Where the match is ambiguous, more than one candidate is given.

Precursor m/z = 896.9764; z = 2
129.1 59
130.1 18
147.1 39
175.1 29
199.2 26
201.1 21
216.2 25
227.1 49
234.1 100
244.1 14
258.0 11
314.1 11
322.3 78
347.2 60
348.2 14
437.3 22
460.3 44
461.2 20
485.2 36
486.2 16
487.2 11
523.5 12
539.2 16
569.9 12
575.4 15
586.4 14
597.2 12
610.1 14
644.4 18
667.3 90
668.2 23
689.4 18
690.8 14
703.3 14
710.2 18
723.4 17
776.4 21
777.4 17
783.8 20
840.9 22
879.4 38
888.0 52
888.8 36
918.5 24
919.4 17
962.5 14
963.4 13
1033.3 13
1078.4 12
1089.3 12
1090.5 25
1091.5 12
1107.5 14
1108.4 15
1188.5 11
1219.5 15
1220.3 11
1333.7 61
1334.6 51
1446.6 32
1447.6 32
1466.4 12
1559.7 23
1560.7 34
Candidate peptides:
  ILFSSREEQQDILSK: 0.99
Modifications: none | Molecular formula: C78H129N21O27 | Calculated mass: 1791.9367 Da | Intensity explained: 50% | Bonds covered: 9 of 14 | Protein: Cyclin-G-associated kinase (GAK, O14976) | Residues: 734-748 | Protein's organism: Homo sapiens | Residues whose order the peaks leave open: F3-S4, S5-E8
Explained peaks: 234.1 y(2); 667.3 b(11)++ or y(11)++; 1333.7 b(11); 347.2 y(3); 129.1 y(1)-H2O; 888.0 precursor-H2O++; 1334.6 b(11) isotope; 227.1 b(2); 460.3 y(4); 147.1 y(1); 1447.6 b(12) isotope; 1446.6 b(12); 199.2 a(2); 1090.5 b(9); 1559.7 b(13); 461.2 b(4); 783.8 y(13)++; 575.4 y(5); 703.3 y(6); 962.5 b(8); 1091.5 b(9) isotope

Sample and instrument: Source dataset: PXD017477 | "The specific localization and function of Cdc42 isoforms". The sample analysed here came from Homo sapiens. GFP-Trap pull-down from transfected HEK cell lysates, on-bead trypsin/LysC digestion, C18 StageTip desalting; nanoLC C18 50 cm, 100 min gradient, Orbitrap Fusion with HCD and ion-trap MS/MS; Sequest HT/Proteome Discoverer search results (.msf). Proteolysis was carried out with trypsin. Acquisition: HCD on Orbitrap Fusion. Fragments were measured at unit resolution, so match them within 0.5 m/z.